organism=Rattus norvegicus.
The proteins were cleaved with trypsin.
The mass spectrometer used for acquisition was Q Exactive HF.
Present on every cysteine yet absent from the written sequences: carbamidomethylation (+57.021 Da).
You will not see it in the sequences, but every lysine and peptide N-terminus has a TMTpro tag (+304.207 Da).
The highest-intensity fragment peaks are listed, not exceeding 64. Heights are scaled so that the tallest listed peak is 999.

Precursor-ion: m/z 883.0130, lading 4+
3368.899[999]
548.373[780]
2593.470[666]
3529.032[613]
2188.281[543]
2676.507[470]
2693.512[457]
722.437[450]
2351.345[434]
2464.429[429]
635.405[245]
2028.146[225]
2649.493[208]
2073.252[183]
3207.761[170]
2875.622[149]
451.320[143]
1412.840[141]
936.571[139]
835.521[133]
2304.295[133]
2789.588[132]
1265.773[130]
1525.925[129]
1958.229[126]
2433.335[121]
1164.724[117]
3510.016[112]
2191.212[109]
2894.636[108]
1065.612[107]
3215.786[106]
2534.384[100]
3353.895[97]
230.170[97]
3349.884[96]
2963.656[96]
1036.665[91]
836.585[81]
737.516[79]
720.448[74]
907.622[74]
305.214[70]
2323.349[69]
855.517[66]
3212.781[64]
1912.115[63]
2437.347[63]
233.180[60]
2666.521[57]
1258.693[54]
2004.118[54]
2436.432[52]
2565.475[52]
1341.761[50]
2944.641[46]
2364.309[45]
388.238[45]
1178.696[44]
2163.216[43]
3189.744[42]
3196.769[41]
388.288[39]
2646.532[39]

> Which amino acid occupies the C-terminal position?
Residue: lysine (K).

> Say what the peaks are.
[(548.37, "y2"), (2593.47, "b14"), (3529.03, "prec"), (2188.28, "b11"), (2676.51, "b15-H2O"), (722.44, "y4"), (2351.35, "b12"), (2464.43, "b13"), (635.41, "y3"), (2073.25, "b10"), (451.32, "y1"), (1412.84, "b7"), (936.57, "y6"), (835.52, "y5"), (2789.59, "b16-H2O"), (1265.77, "b6"), (1525.93, "b8"), (1958.23, "b9"), (1164.72, "b5"), (2894.64, "b17"), (1065.61, "y7"), (2963.66, "b18-H2O"), (1036.67, "b4"), (836.59, "b2"), (737.52, "b1"), (907.62, "b3"), (305.21, "cleaved tag"), (2323.35, "a12"), (2004.12, "y12"), (2436.43, "a13"), (2565.48, "a14"), (1341.76, "y9"), (1178.70, "y8")]

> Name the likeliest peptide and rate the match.
KVAEQTFIKDDYLETLSSPK
Confidence in the match: almost certain, 99%

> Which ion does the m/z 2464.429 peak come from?
m/z 2464.429 corresponds to b13, i.e. the first 13 residues (KVAEQTFIKDDYL), charge 1+.